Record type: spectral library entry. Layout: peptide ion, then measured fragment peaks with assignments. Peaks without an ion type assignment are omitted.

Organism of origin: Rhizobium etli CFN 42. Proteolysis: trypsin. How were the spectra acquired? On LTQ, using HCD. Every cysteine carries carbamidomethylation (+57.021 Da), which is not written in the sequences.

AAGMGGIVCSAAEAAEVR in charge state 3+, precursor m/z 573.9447
115.087:0.19[a2] 133.044:0.12[Imm-C(cam)] 143.082:0.21[b2] 175.120:1.00[y1] 200.104:0.20[b3] 274.188:0.47[y2] 403.231:0.18[y3] 474.269:0.48[y4]
530.278:0.12[a7] 545.307:0.82[y5] 558.271:0.26[b7] 656.340:0.11[y6-H2O] 657.341:0.16[b8] 674.349:0.69[y6] 745.385:0.83[y7] 816.425:0.27[y8]
886.387:0.13[b10-H2O] 903.455:0.36[y9] 1063.488:0.25[y10]
Chance of being right: 99%

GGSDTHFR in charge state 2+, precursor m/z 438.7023
110.072:0.14[Imm-H] 112.087:0.03[Imm-R-NH3] 115.051:0.20[b2] 117.066:0.03[int GS-CO] 120.081:0.02[Imm-F] 127.051:0.02[int GS-H2O] 145.061:0.05[int GS] 158.093:0.04[y1-NH3]
174.088:0.07[a3] 175.072:0.05[int SD-CO] 175.120:0.44[y1] 184.072:0.11[b3-H2O] 185.056:0.04[int SD-H2O] 189.088:0.03[int DT-CO] 202.083:0.15[b3] 203.067:0.13[int SD]
211.120:0.02[int TH-CO] 217.083:0.04[int DT] 221.104:0.02[int TH-H2O] 239.115:0.09[int TH] 242.078:0.08[int GSD-H2O] 260.089:0.03[int GSD] 271.646:0.09[y4-H2O++] 280.652:0.48[y4++]
285.136:0.03[int HF] 286.105:0.03[int SDT-H2O] 299.100:0.10[b4-H2O] 304.115:0.03[int SDT] 305.162:0.06[y2-NH3] 317.110:0.06[b4] 322.189:0.81[y2] 329.160:0.10[y5-H2O++]
336.131:0.02[int DTH-H2O] 338.165:0.27[y5++] 354.142:0.04[int DTH] 361.137:0.02[int GSDT] 372.676:0.39[y6-H2O++] 381.681:0.50[y6++] 386.184:0.02[int THF] 400.149:0.04[b5-H2O]
401.187:0.26[y7-H2O++] 410.192:0.42[y7++] 418.158:0.03[b5] 429.698:0.25[precursor-H2O++] 441.175:0.03[int SDTH] 442.221:0.06[y3-NH3] 459.248:0.84[y3] 527.223:0.09[a6]
537.207:0.05[b6-H2O] 542.285:0.06[y4-H2O] 543.268:0.06[y4-NH3] 555.218:0.07[b6] 560.296:1.00[y4] 657.314:0.09[y5-H2O] 658.299:0.06[y5-NH3] 674.290:0.04[a7]
675.324:0.70[y5] 702.284:0.05[b7] 744.345:0.09[y6-H2O] 762.356:0.44[y6] 819.377:0.04[y7]
Chance of being right: 99%

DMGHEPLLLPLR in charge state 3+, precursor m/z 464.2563
110.072:0.15[Imm-H] 158.092:0.02[y1-NH3] 175.119:0.43[y1] 183.149:0.09[int PL-CO] 193.132:0.18[y3++] 195.088:0.06[int GH] 211.144:0.06[int PL] 219.080:0.07[a2]
288.203:0.10[y2] 324.131:0.09[int GHE] 367.246:0.02[y3-H2O] 368.229:0.11[y3-NH3] 382.232:0.02[y10+++] 385.257:1.00[y3] 441.157:0.11[b4] 498.340:0.37[y4]
570.199:0.33[b5] 611.424:0.30[y5] 667.251:0.11[b6] 752.342:0.06[a7] 780.337:0.34[b7] 821.564:0.09[y7] 865.428:0.02[a8] 875.413:0.03[b8-H2O]
893.420:0.26[b8]
Chance of being right: 99%

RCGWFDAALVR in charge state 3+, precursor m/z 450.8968
120.081:0.60[Imm-F] 158.092:0.11[y1-NH3] 159.092:0.13[Imm-W] 175.119:1.00[y1] 274.188:0.13[y2] 374.162:0.06[b3] 387.272:0.24[y3] 458.310:0.29[y4]
529.347:0.30[y5] 532.246:0.15[a4] 560.240:0.31[b4] 644.374:0.23[y6] 679.313:0.05[a5] 707.309:0.06[b5] 822.336:0.22[b6]
Chance of being right: 99%

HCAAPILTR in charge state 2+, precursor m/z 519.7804
110.072:0.74[Imm-H] 158.093:0.04[y1-NH3] 175.119:0.34[y1] 204.080:0.02[int CA-CO] 232.076:0.05[int CA] 259.141:0.03[y2-NH3] 270.102:0.05[a2] 276.167:0.04[y2]
298.098:0.46[b2] 303.113:0.07[int CAA] 351.124:0.09[b3-H2O] 369.134:0.07[b3] 440.173:0.10[b4] 451.250:0.04[y8++] 582.359:0.05[y5-NH3] 599.389:0.31[y5]
650.312:0.04[b6] 670.427:0.23[y6] 741.463:0.92[y7] 884.473:0.02[y8-NH3] 901.494:1.00[y8]
Chance of being right: 99%

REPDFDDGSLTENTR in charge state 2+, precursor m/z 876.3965
157.109:0.02[y1-H2O] 158.093:0.01[y1-NH3] 175.119:0.07[y1] 258.157:0.03[a2] 259.141:0.03[y2-NH3] 269.125:0.02[b2-NH3] 276.167:1.00[y2] 286.152:0.06[b2]
373.184:0.02[y3-NH3] 481.203:0.02[b4-NH3] 498.232:0.15[b4] 743.302:0.01[b6-NH3] 760.327:0.10[b6] 858.331:0.02[b7-NH3] 867.886:0.03[precursor-NH3++] 992.463:0.01[y9]
1019.413:0.01[b9] 1132.486:0.02[b10] 1233.534:0.01[b11] 1234.536:0.01[b11 13C] 1334.592:0.02[a12] 1362.580:0.05[b12] 1459.599:0.01[b13-NH3] 1578.661:0.01[y14-NH3]
Chance of being right: 99%